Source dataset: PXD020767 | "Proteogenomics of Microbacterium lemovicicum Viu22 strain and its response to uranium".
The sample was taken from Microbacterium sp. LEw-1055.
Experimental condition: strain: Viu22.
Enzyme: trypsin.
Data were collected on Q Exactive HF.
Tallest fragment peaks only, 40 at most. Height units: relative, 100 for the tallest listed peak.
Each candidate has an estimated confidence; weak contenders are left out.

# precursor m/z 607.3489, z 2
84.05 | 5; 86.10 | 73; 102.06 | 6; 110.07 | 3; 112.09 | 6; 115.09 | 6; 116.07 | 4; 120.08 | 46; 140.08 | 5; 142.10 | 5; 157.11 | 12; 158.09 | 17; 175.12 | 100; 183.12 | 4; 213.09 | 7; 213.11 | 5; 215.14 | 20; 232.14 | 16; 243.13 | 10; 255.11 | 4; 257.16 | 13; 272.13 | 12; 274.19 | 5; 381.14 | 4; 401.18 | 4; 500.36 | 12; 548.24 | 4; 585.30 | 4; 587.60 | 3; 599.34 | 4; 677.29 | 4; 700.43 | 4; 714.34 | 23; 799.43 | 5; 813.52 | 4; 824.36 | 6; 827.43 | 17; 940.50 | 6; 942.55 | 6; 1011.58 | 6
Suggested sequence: RDELAEIIVR, probability 99%
Elemental formula: C52H92N16O17 | Theoretical neutral mass: 1212.6826 Da | Mass error: +0.5 ppm | Backbone bonds with an ion: 8 of 9 | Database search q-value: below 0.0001
Assignments:
ion	m/z
y1	175.12
L/I immonium	86.10
b6	714.34
b7	827.43
y1-NH3	158.09
y2-NH3	257.16
y1-H2O	157.11
y4	500.36
b2	272.13
R-NH3 immonium	112.09
y8	942.55
b8	940.50
E immonium	102.06
E-H2O immonium	84.05
a7	799.43
y2	274.19
b5	585.30
y6	700.43
b3	401.18
y7	813.52
b2-NH3	255.11